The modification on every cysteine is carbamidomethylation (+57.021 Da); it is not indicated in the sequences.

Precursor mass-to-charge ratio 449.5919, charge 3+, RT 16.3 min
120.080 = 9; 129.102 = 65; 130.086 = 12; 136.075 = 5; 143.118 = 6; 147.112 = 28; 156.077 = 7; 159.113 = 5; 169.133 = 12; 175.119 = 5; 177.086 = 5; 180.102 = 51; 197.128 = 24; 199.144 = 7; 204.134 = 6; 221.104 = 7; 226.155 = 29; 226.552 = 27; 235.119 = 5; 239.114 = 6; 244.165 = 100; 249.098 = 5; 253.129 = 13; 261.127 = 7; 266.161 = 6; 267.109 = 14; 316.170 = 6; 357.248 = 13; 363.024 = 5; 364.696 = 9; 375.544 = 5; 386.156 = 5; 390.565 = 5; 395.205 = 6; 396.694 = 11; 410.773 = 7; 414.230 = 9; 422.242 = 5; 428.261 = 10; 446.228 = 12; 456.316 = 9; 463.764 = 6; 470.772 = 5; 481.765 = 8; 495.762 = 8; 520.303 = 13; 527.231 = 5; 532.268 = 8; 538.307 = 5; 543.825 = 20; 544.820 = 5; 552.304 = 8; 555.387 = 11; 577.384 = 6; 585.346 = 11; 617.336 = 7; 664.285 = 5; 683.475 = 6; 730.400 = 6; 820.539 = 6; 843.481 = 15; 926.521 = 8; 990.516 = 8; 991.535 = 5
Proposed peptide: LM(ox)HEHKVVLPK, 99%
Elemental formula: C61H103N17O15S
Theoretical neutral mass: 1345.7540 Da
Precursor error: -0.1 ppm
Matched intensity: 57%
Backbone bonds with an ion: 9 of 10
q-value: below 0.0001
From protein: Fe-S oxidoreductase (Ferpe_0414, H9UAL1)
Species: Fervidobacterium pennivorans
Order not shown by the fragments: H3-E4
Ion assignments: 129.102 (y1-H2O); 130.086 (y1-NH3); 147.112 (y1); 197.128 (b2-CH4SO); 226.155 (y2-H2O); 244.165 (y2); 261.127 (b2); 357.248 (y3); 395.205 (int EHK); 396.694 (b6 2+); 410.773 (y7 2+); 428.261 (precursor-CH4SO 3+); 446.228 (b7 2+); 456.316 (y4); 495.762 (b8 2+); 527.231 (b4); 543.825 (y9 2+); 552.304 (b9 2+); 555.387 (y5); 585.346 (y10-CH4SO 2+); 617.336 (y10 2+); 664.285 (b5); 683.475 (y6); 820.539 (y7); 926.521 (b8-CH4SO); 990.516 (b8)

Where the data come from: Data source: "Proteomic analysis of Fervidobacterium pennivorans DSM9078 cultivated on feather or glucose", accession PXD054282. Species of origin: Fervidobacterium pennivorans DSM 9078. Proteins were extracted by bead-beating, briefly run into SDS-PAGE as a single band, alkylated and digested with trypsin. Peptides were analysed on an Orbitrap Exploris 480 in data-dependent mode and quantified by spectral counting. Sample details: strain: DSM 9078; genome: CP003260. Digested with trypsin. Instrument = Orbitrap Exploris 480.